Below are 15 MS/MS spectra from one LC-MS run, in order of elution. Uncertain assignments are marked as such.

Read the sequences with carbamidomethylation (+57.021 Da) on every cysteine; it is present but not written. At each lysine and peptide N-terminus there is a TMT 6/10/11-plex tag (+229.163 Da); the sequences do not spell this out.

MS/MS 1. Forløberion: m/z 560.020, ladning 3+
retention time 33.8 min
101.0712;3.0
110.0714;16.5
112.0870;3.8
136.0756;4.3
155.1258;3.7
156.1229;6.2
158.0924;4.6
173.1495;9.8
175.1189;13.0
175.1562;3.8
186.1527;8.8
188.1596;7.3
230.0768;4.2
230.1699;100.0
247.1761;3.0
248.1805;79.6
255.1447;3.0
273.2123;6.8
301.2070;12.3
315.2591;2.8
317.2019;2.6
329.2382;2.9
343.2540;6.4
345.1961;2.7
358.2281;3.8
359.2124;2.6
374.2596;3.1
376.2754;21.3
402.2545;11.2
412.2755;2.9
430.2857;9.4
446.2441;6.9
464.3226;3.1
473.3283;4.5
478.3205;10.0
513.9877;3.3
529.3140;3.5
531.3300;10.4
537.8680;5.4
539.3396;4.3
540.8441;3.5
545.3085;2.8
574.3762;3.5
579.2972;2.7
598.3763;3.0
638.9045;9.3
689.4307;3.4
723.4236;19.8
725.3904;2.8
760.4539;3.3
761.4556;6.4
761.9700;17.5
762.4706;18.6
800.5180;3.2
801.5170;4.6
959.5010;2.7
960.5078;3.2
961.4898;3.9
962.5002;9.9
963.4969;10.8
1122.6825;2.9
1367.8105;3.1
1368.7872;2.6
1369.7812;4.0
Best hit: ATPVKPSYK
Probability correct: 90%
Chemical formula: C70[13C]12H135N14[15N]3O19
Monoisotopic mass: 1677.0434 Da
Bond coverage: 6 of 8
Peak identities: 376.2754 -> y1+ | 539.3396 -> y2+ | 723.4236 -> y4+ | 540.8441 -> y5++ | 638.9045 -> y7++ | 689.4307 -> y8++ | 301.2070 -> b1+ | 402.2545 -> b2+ | 598.3763 -> b4+ | 478.3205 -> b5++ | 1122.6825 -> b7-NH3+ | 273.2123 -> a1+ | 374.2596 -> a2+ | 136.0756 -> Imm-Y | 230.1699 -> cleaved tag

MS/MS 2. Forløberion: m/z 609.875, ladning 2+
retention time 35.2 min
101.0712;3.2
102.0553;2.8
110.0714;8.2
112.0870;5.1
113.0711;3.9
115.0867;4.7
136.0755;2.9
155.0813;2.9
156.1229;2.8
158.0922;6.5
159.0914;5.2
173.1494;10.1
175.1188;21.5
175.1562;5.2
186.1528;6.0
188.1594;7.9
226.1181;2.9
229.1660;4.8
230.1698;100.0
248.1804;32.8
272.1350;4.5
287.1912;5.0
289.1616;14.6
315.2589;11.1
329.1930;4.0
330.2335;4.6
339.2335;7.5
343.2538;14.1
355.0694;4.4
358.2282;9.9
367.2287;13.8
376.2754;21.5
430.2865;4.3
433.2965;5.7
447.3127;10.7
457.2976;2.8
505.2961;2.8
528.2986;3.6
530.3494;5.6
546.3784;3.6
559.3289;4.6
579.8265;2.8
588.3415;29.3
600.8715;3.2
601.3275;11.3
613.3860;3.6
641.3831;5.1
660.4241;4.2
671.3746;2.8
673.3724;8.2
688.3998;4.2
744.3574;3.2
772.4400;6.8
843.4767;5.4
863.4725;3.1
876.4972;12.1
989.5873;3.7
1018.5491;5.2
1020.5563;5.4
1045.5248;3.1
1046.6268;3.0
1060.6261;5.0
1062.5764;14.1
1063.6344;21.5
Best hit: ISENVAK
Probability correct: 90%
Chemical formula: C48[13C]8H97N11[15N]2O16
Monoisotopic mass: 1217.7385 Da
Bond coverage: 6 of 6
Peak identities: 376.2754 -> y1+ | 447.3127 -> y2+ | 546.3784 -> y3+ | 660.4241 -> y4+ | 876.4972 -> y6+ | 343.2538 -> b1+ | 430.2865 -> b2+ | 559.3289 -> b3+ | 673.3724 -> b4+ | 772.4400 -> b5+ | 843.4767 -> b6+ | 315.2589 -> a1+ | 600.8715 -> p-H2O++ | 102.0553 -> Imm-E | 230.1698 -> cleaved tag

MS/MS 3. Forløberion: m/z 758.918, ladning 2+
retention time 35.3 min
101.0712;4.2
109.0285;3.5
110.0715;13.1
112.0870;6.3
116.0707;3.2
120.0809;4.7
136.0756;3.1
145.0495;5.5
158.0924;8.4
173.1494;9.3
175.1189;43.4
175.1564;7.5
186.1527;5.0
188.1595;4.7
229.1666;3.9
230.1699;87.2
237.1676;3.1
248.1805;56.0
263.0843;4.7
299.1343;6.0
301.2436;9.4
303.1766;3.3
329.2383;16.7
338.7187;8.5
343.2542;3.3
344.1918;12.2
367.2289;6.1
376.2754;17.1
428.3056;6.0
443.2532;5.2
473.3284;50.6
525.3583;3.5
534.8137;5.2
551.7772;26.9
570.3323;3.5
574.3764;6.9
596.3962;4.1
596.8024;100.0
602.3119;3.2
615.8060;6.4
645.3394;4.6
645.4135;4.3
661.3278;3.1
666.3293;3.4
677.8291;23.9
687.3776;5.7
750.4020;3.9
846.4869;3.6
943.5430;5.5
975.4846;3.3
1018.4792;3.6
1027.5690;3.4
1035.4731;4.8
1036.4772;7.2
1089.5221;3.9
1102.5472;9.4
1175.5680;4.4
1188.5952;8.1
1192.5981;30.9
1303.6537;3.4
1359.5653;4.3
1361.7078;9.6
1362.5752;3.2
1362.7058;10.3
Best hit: VVNSQVGNVTDR
Probability correct: 85%
Alternative assignments: something else (prob. 15%)
Chemical formula: C60[13C]4H110N19[15N]O22
Monoisotopic mass: 1515.8208 Da
Bond coverage: 6 of 11
Peak identities: 175.1189 -> y1+ | 661.3278 -> y6+ | 975.4846 -> y9+ | 1089.5221 -> y10+ | 1188.5952 -> y11+ | 329.2383 -> b1+ | 428.3056 -> b2+ | 1027.5690 -> b8+ | 158.0924 -> y1-NH3+ | 301.2436 -> a1+ | 750.4020 -> p-NH3++ | 101.0712 -> Imm-Q | 112.0870 -> Imm-R-NH3 | 230.1699 -> cleaved tag

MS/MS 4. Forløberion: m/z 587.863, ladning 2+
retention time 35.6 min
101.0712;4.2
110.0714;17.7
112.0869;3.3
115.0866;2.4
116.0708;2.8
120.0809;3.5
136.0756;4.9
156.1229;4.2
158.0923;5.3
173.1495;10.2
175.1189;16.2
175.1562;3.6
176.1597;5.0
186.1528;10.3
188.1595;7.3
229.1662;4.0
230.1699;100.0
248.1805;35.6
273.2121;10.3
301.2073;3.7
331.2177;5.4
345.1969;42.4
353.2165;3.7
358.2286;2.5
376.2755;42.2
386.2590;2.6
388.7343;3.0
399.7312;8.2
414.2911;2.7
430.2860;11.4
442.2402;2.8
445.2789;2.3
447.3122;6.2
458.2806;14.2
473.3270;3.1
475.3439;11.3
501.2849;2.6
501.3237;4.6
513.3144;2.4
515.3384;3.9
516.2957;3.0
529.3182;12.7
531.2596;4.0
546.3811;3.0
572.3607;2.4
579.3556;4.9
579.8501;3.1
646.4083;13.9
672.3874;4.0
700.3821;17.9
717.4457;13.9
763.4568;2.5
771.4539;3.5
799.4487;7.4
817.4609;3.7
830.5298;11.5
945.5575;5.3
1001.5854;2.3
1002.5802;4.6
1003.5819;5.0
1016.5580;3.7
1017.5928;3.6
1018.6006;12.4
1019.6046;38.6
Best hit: DLAGNVK
Probability correct: 55%
Alternative assignments: something else (prob. 45%)
Peak identities: 376.2755 -> y1+ | 475.3439 -> y2+ | 646.4083 -> y4+ | 717.4457 -> y5+ | 830.5298 -> y6+ | 345.1969 -> b1+ | 458.2806 -> b2+ | 529.3182 -> b3+ | 700.3821 -> b5+ | 799.4487 -> b6+ | 572.3607 -> y3-NH3+ | 430.2860 -> a2+ | 501.3237 -> a3+ | 672.3874 -> a5+ | 771.4539 -> a6+ | 579.3556 -> p-NH3++ | 230.1699 -> cleaved tag

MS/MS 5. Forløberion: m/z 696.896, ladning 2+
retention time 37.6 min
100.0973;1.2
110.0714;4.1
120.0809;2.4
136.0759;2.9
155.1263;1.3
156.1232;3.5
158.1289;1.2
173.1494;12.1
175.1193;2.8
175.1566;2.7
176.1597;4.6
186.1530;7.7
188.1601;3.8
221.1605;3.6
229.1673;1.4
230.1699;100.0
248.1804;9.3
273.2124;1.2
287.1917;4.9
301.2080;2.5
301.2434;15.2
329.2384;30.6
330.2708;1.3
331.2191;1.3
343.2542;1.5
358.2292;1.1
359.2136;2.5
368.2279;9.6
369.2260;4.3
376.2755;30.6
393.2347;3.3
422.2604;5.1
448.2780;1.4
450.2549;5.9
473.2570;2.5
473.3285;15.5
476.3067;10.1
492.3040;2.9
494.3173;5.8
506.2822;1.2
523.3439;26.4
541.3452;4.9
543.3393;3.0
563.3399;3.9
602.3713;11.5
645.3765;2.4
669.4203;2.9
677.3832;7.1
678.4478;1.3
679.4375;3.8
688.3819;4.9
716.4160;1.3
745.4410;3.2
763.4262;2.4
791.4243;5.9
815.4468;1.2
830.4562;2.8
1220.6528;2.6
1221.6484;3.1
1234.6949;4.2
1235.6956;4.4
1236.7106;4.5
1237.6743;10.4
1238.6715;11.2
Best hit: GYLNNPEK
Probability correct: 85%
Alternative assignments: something else (prob. 15%)
Chemical formula: C57[13C]8H103N13[15N]2O18
Monoisotopic mass: 1391.7815 Da
Bond coverage: 6 of 7
Peak identities: 376.2755 -> y1+ | 602.3713 -> y3+ | 716.4160 -> y4+ | 830.4562 -> y5+ | 287.1917 -> b1+ | 450.2549 -> b2+ | 563.3399 -> b3+ | 677.3832 -> b4+ | 791.4243 -> b5+ | 422.2604 -> a2+ | 763.4262 -> a5+ | 688.3819 -> p-NH3++ | 136.0759 -> Imm-Y | 230.1699 -> cleaved tag

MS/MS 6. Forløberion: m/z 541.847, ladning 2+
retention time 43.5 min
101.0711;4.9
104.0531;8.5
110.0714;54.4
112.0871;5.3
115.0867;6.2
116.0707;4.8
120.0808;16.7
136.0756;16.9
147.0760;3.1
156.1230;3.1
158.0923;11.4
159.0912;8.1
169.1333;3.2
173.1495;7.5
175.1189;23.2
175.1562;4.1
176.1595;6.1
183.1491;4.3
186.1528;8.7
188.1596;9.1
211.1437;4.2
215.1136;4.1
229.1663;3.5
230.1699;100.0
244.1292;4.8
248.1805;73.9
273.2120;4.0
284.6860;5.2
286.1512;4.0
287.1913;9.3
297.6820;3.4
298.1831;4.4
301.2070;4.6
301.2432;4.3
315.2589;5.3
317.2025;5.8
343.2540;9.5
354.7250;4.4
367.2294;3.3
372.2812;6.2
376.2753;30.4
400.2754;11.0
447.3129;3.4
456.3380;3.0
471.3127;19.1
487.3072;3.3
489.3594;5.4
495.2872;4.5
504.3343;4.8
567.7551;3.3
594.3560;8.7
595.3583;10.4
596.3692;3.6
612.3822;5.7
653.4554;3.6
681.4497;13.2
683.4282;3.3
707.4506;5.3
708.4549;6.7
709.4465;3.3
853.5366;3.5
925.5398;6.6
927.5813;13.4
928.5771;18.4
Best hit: GLAPIVAGR
Probability correct: 70%
Alternative assignments: something else (prob. 30%)
Peak identities: 175.1189 -> y1+ | 612.3822 -> y6+ | 287.1913 -> b1+ | 400.2754 -> b2+ | 471.3127 -> b3+ | 681.4497 -> b5+ | 158.0923 -> y1-NH3+ | 215.1136 -> y2-NH3+ | 286.1512 -> y3-NH3+ | 595.3583 -> y6-NH3+ | 298.1831 -> y6-NH3++ | 372.2812 -> a2+ | 653.4554 -> a5+ | 112.0871 -> Imm-R-NH3 | 230.1699 -> cleaved tag

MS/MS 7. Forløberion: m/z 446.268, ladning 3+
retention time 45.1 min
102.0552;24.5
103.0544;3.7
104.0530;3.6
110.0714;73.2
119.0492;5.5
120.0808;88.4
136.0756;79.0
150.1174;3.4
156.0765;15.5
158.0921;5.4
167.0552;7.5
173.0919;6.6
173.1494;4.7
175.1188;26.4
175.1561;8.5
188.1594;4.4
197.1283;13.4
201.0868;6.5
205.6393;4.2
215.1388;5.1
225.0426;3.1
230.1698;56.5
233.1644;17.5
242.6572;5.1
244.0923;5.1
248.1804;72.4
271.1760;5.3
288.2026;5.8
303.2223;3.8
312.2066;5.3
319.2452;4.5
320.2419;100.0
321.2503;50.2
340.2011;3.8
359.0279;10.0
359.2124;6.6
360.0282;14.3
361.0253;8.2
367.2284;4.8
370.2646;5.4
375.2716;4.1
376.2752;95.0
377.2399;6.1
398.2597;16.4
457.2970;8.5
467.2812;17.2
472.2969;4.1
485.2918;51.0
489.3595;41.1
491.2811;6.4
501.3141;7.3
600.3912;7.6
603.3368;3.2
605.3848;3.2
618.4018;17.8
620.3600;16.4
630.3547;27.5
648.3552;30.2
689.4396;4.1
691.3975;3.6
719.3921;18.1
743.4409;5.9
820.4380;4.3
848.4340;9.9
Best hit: PASYAEIK
Probability correct: 90%
Chemical formula: C56[13C]8H103N11[15N]2O17
Monoisotopic mass: 1335.7804 Da
Bond coverage: 6 of 7
Peak identities: 376.2752 -> y1+ | 489.3595 -> y2+ | 618.4018 -> y3+ | 689.4396 -> y4+ | 398.2597 -> b2+ | 485.2918 -> b3+ | 648.3552 -> b4+ | 719.3921 -> b5+ | 848.4340 -> b6+ | 600.3912 -> y3-H2O+ | 467.2812 -> b3-H2O+ | 370.2646 -> a2+ | 457.2970 -> a3+ | 620.3600 -> a4+ | 691.3975 -> a5+ | 820.4380 -> a6+ | 102.0552 -> Imm-E | 136.0756 -> Imm-Y | 230.1698 -> cleaved tag

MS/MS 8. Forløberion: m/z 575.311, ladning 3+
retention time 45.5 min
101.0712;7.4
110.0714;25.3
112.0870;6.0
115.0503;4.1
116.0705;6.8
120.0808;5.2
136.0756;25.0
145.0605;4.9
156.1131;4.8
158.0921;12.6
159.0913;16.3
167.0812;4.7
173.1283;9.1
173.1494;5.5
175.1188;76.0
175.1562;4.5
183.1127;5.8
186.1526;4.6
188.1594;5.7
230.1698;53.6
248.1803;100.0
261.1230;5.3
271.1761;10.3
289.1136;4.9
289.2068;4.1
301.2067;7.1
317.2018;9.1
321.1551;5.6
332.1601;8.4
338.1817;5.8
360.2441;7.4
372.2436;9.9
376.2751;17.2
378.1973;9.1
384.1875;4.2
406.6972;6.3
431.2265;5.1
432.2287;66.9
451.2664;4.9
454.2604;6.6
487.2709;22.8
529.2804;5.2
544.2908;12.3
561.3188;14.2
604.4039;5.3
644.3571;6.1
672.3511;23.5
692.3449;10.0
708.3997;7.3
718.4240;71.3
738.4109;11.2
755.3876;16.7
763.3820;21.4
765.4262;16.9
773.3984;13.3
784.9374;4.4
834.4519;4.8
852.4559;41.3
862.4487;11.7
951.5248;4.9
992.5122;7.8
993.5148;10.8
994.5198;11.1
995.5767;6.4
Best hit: AADGQTVSGGSILYR
Probability correct: 99%
Chemical formula: C71[13C]4H123N20[15N]O25
Monoisotopic mass: 1722.9104 Da
Bond coverage: 12 of 14
Peak identities: 175.1188 -> y1+ | 338.1817 -> y2+ | 451.2664 -> y3+ | 708.3997 -> y6+ | 765.4262 -> y7+ | 852.4559 -> y8+ | 951.5248 -> y9+ | 301.2067 -> b1+ | 372.2436 -> b2+ | 487.2709 -> b3+ | 544.2908 -> b4+ | 672.3511 -> b5+ | 773.3984 -> b6+ | 158.0921 -> y1-NH3+ | 321.1551 -> y2-NH3+ | 834.4519 -> y8-H2O+ | 755.3876 -> b6-H2O+ | 644.3571 -> a5+ | 289.1136 -> internal SGGS | 101.0712 -> Imm-Q | 112.0870 -> Imm-R-NH3 | 136.0756 -> Imm-Y | 230.1698 -> cleaved tag

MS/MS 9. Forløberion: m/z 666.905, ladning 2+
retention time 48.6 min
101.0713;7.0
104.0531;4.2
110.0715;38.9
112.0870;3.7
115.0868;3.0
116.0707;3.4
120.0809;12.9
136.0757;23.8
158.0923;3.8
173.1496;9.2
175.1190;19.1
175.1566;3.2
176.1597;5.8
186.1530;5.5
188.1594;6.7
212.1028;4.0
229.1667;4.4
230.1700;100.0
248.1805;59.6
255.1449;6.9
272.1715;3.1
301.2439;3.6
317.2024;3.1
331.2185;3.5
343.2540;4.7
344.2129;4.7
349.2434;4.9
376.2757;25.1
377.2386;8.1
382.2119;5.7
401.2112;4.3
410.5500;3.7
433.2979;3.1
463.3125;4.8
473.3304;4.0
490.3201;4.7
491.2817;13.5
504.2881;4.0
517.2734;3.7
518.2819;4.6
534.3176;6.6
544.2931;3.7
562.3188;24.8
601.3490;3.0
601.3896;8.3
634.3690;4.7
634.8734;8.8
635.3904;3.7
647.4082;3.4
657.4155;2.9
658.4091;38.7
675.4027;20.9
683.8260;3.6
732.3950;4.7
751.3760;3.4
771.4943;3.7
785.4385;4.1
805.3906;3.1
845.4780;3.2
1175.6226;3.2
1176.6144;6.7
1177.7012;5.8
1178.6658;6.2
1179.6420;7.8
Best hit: FNAIPANK
Probability correct: 80%
Alternative assignments: something else (prob. 20%)
Peak identities: 376.2757 -> y1+ | 490.3201 -> y2+ | 658.4091 -> y4+ | 771.4943 -> y5+ | 377.2386 -> b1+ | 491.2817 -> b2+ | 562.3188 -> b3+ | 675.4027 -> b4+ | 349.2434 -> a1+ | 647.4082 -> a4+ | 120.0809 -> Imm-F | 230.1700 -> cleaved tag

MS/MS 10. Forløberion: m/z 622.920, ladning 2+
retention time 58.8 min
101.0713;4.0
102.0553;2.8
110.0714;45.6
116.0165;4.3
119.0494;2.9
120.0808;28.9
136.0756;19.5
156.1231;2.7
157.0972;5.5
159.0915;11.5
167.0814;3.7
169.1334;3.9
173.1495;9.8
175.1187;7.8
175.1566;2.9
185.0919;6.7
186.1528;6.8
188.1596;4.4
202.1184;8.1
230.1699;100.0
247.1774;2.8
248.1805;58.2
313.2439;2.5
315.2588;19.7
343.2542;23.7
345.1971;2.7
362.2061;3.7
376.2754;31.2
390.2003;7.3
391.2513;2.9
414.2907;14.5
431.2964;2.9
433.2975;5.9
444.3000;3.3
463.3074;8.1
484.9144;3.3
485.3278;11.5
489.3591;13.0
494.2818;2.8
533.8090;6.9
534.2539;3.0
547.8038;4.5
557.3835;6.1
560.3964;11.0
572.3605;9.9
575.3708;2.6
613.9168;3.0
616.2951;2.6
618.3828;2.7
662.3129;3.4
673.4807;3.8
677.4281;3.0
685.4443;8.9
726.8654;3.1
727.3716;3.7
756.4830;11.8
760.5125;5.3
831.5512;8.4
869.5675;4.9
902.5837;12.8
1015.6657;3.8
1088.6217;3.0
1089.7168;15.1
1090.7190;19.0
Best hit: IAASLALK
Probability correct: 95%
Chemical formula: C52[13C]8H107N11[15N]2O14
Monoisotopic mass: 1243.8270 Da
Bond coverage: 7 of 7
Peak identities: 376.2754 -> y1+ | 489.3591 -> y2+ | 560.3964 -> y3+ | 673.4807 -> y4+ | 760.5125 -> y5+ | 831.5512 -> y6+ | 902.5837 -> y7+ | 343.2542 -> b1+ | 414.2907 -> b2+ | 485.3278 -> b3+ | 572.3605 -> b4+ | 685.4443 -> b5+ | 756.4830 -> b6+ | 869.5675 -> b7+ | 315.2588 -> a1+ | 613.9168 -> p-H2O++ | 230.1699 -> cleaved tag

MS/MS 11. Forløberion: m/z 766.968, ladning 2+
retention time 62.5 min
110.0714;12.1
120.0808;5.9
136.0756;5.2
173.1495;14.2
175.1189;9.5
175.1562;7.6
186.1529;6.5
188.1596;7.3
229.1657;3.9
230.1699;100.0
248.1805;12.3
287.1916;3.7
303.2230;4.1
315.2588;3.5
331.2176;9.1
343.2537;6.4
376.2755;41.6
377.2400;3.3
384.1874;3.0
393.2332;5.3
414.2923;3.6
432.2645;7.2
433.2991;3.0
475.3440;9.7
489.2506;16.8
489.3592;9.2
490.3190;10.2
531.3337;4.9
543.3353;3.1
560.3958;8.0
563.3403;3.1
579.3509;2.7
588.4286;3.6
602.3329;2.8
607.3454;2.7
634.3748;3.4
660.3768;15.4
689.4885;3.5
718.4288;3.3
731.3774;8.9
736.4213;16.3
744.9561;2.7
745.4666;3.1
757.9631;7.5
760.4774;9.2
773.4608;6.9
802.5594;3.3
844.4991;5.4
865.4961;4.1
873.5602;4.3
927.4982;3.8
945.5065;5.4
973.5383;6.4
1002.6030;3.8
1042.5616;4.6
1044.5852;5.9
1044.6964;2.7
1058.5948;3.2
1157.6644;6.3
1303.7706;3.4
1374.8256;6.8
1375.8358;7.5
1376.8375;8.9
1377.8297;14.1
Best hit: TTVEIAEALK
Probability correct: 99%
Chemical formula: C63[13C]8H123N13[15N]2O21
Monoisotopic mass: 1531.9227 Da
Bond coverage: 9 of 9
Peak identities: 376.2755 -> y1+ | 489.3592 -> y2+ | 560.3958 -> y3+ | 760.4774 -> y5+ | 873.5602 -> y6+ | 1002.6030 -> y7+ | 331.2176 -> b1+ | 432.2645 -> b2+ | 531.3337 -> b3+ | 660.3768 -> b4+ | 773.4608 -> b5+ | 844.4991 -> b6+ | 973.5383 -> b7+ | 1044.5852 -> b8+ | 1157.6644 -> b9+ | 303.2230 -> a1+ | 745.4666 -> a5+ | 757.9631 -> p-H2O++ | 230.1699 -> cleaved tag

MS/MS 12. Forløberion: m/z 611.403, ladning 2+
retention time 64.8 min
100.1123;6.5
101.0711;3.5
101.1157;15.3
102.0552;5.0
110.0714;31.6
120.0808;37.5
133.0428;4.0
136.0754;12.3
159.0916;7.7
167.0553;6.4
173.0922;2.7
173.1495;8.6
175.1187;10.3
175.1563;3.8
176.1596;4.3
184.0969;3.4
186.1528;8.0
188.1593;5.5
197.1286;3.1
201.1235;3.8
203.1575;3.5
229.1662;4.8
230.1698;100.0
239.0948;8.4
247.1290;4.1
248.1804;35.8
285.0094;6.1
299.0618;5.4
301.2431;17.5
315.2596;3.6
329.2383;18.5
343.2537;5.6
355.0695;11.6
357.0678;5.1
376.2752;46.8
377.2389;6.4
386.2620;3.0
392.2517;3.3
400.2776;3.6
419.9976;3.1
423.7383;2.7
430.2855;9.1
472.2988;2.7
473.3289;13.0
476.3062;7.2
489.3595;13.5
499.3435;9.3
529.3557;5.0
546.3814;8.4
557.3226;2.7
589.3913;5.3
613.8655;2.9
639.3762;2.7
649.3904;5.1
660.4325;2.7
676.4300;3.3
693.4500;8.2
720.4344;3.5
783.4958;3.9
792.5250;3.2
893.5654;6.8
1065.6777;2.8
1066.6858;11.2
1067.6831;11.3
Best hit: VTVFGLK
Probability correct: 90%
Chemical formula: C53[13C]8H102N10[15N]2O13
Monoisotopic mass: 1220.7898 Da
Bond coverage: 6 of 6
Peak identities: 376.2752 -> y1+ | 489.3595 -> y2+ | 546.3814 -> y3+ | 693.4500 -> y4+ | 792.5250 -> y5+ | 893.5654 -> y6+ | 329.2383 -> b1+ | 430.2855 -> b2+ | 529.3557 -> b3+ | 301.2431 -> a1+ | 120.0808 -> Imm-F | 230.1698 -> cleaved tag

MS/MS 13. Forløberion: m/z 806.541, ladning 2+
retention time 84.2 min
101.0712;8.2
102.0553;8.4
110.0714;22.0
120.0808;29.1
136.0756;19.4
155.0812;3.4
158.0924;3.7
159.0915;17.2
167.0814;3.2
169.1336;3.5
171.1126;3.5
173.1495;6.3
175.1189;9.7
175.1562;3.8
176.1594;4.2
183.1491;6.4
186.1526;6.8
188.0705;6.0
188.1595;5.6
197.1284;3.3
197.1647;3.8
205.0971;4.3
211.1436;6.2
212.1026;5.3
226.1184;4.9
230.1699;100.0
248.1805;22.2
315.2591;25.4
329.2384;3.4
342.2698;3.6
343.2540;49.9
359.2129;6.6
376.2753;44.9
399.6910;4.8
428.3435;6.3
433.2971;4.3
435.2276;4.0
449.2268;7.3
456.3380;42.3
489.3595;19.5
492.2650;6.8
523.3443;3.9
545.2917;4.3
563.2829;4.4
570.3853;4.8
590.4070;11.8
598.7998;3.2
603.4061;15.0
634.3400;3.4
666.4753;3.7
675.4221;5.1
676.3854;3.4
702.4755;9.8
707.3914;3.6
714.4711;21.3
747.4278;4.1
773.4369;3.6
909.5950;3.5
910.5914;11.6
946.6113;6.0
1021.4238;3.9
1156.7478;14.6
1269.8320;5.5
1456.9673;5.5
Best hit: ILPIGSVITLK
Probability correct: 85%
Alternative assignments: something else (prob. 15%)
Chemical formula: C71[13C]8H140N14[15N]2O18
Monoisotopic mass: 1611.0741 Da
Bond coverage: 7 of 10
Peak identities: 376.2753 -> y1+ | 489.3595 -> y2+ | 590.4070 -> y3+ | 946.6113 -> y7+ | 1156.7478 -> y9+ | 1269.8320 -> y10+ | 343.2540 -> b1+ | 456.3380 -> b2+ | 666.4753 -> b4+ | 909.5950 -> b7+ | 315.2591 -> a1+ | 428.3435 -> a2+ | 230.1699 -> cleaved tag

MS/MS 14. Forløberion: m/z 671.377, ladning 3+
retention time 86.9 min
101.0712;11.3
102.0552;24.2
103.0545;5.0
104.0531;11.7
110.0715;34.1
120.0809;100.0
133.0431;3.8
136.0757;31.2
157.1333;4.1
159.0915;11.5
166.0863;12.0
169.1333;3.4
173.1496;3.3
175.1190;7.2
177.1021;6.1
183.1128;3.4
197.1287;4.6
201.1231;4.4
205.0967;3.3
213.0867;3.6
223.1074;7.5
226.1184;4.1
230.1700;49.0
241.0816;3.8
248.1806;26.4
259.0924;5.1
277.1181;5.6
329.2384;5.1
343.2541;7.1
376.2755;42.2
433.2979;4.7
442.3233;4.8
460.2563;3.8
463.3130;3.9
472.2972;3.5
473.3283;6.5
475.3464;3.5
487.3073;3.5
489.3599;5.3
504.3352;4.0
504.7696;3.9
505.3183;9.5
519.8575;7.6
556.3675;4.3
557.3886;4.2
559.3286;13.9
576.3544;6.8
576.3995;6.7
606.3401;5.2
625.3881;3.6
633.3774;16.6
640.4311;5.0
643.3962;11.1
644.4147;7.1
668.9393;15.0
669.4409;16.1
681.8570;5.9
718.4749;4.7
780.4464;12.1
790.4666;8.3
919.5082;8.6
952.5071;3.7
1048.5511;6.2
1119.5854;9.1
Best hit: VNLSFEEAIFGAEK
Probability correct: 98%
Chemical formula: C87[13C]8H148N18[15N]2O27
Monoisotopic mass: 2011.1032 Da
Bond coverage: 12 of 13
Peak identities: 376.2755 -> y1+ | 505.3183 -> y2+ | 576.3544 -> y3+ | 633.3774 -> y4+ | 780.4464 -> y5+ | 329.2384 -> b1+ | 556.3675 -> b3+ | 643.3962 -> b4+ | 790.4666 -> b5+ | 919.5082 -> b6+ | 1048.5511 -> b7+ | 1119.5854 -> b8+ | 487.3073 -> y2-H2O+ | 559.3286 -> y3-NH3+ | 625.3881 -> b4-H2O+ | 102.0552 -> Imm-E | 120.0809 -> Imm-F | 230.1700 -> cleaved tag

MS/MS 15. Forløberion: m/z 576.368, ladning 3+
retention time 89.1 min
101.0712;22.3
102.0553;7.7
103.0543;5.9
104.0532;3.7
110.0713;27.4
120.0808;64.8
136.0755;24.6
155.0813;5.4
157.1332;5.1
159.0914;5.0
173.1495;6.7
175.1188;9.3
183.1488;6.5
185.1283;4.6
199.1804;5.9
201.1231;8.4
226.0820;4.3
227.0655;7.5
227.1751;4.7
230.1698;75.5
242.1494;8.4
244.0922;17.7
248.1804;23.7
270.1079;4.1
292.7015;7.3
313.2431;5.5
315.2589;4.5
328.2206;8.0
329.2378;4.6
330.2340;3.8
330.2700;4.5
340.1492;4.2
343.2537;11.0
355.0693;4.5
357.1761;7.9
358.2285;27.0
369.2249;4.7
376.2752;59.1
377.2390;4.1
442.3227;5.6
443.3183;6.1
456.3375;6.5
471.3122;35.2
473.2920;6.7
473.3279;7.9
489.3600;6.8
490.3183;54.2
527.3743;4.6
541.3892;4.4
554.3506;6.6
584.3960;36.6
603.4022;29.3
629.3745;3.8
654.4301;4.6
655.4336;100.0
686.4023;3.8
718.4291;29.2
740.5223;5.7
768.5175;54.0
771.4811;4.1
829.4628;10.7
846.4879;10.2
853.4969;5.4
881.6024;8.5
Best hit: QILALLQDLNK
Probability correct: 99%
Chemical formula: C73[13C]8H141N17[15N]2O21
Monoisotopic mass: 1726.0759 Da
Bond coverage: 10 of 10
Peak identities: 376.2752 -> y1+ | 490.3183 -> y2+ | 603.4022 -> y3+ | 718.4291 -> y4+ | 846.4879 -> y5+ | 358.2285 -> b1+ | 471.3122 -> b2+ | 584.3960 -> b3+ | 655.4336 -> b4+ | 768.5175 -> b5+ | 881.6024 -> b6+ | 473.2920 -> y2-NH3+ | 829.4628 -> y5-NH3+ | 330.2340 -> a1+ | 443.3183 -> a2+ | 740.5223 -> a5+ | 157.1332 -> internal LA-CO | 185.1283 -> internal LA | 199.1804 -> internal IL-CO | 227.1751 -> internal IL | 242.1494 -> internal LQ | 244.0922 -> internal QD | 357.1761 -> internal LQD | 101.0712 -> Imm-Q | 230.1698 -> cleaved tag

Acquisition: Proteins were subjected to digestion with trypsin. The instrument was Q Exactive, and the fragmentation method was HCD.